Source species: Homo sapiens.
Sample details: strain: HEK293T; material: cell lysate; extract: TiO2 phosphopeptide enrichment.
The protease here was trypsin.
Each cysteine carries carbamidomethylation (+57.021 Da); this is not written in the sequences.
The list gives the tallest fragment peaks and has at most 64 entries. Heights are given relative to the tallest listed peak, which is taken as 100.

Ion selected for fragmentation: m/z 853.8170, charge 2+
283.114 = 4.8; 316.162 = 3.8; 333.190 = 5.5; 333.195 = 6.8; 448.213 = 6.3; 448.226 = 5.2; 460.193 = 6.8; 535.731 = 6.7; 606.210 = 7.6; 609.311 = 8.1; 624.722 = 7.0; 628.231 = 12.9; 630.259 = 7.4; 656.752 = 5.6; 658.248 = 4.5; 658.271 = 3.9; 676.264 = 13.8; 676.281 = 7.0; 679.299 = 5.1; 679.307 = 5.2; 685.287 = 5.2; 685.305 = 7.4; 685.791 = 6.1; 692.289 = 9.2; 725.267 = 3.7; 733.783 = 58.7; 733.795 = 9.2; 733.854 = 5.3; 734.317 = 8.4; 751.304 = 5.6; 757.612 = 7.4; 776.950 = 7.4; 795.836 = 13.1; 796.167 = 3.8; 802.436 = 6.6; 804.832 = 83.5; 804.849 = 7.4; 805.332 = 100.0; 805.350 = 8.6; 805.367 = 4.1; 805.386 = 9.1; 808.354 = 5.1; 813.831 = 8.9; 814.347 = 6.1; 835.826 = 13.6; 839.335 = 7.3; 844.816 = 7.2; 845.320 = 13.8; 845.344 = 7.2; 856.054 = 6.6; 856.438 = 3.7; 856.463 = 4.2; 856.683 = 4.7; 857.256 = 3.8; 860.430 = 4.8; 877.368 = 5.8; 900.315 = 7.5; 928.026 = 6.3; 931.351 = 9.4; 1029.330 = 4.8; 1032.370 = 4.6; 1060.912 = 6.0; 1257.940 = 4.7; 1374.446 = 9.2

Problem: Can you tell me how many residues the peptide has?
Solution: The peptide has 16 residues.

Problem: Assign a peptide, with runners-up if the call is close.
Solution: [-17.0265]-QEPGGSHGS[+79.9663]ETEDTGR (prob. 85%); [-17.0265]-QEPGGSHGSET[+79.9663]EDTGR (prob. 10%)
The fragments leave the site open.

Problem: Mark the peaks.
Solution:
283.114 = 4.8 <unknown>; 316.162 = 3.8 <y3-NH3>; 333.190 = 5.5 <y3>; 333.195 = 6.8 <unknown>; 448.213 = 6.3 <y4>; 448.226 = 5.2 <unknown>; 460.193 = 6.8 <unknown>; 535.731 = 6.7 <y10-H3PO4^2>; 606.210 = 7.6 <unknown>; 609.311 = 8.1 <unknown>; 624.722 = 7.0 <unknown>; 628.231 = 12.9 <y11^2>; 630.259 = 7.4 <unknown>; 656.752 = 5.6 <y12^2>; 658.248 = 4.5 <b7-H2O>; 658.271 = 3.9 <unknown>; 676.264 = 13.8 <b7>; 676.281 = 7.0 <unknown>; 679.299 = 5.1 <unknown>; 679.307 = 5.2 <unknown>; 685.287 = 5.2 <unknown>; 685.305 = 7.4 <unknown>; 685.791 = 6.1 <unknown>; 692.289 = 9.2 <unknown>; 725.267 = 3.7 <y14-NH3^2>; 733.783 = 58.7 <y14^2>; 733.795 = 9.2 <unknown>; 733.854 = 5.3 <unknown>; 734.317 = 8.4 <unknown>; 751.304 = 5.6 <unknown>; 757.612 = 7.4 <unknown>; 776.950 = 7.4 <unknown>; 795.836 = 13.1 <unknown>; 796.167 = 3.8 <unknown>; 802.436 = 6.6 <unknown>; 804.832 = 83.5 <prec-H3PO4^2>; 804.849 = 7.4 <unknown>; 805.332 = 100.0 <prec-H3PO4^2 iso1>; 805.350 = 8.6 <unknown>; 805.367 = 4.1 <unknown>; 805.386 = 9.1 <unknown>; 808.354 = 5.1 <unknown>; 813.831 = 8.9 <unknown>; 814.347 = 6.1 <unknown>; 835.826 = 13.6 <unknown>; 839.335 = 7.3 <unknown>; 844.816 = 7.2 <prec-H2O^2>; 845.320 = 13.8 <prec-NH3^2>; 845.344 = 7.2 <unknown>; 856.054 = 6.6 <unknown>; 856.438 = 3.7 <unknown>; 856.463 = 4.2 <unknown>; 856.683 = 4.7 <unknown>; 857.256 = 3.8 <unknown>; 860.430 = 4.8 <unknown>; 877.368 = 5.8 <unknown>; 900.315 = 7.5 <unknown>; 928.026 = 6.3 <unknown>; 931.351 = 9.4 <b10-H3PO4>; 1029.330 = 4.8 <b10>; 1032.370 = 4.6 <unknown>; 1060.912 = 6.0 <unknown>; 1257.940 = 4.7 <unknown>; 1374.446 = 9.2 <b13>

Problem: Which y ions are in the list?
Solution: y3, y4, y11, y12 and y14.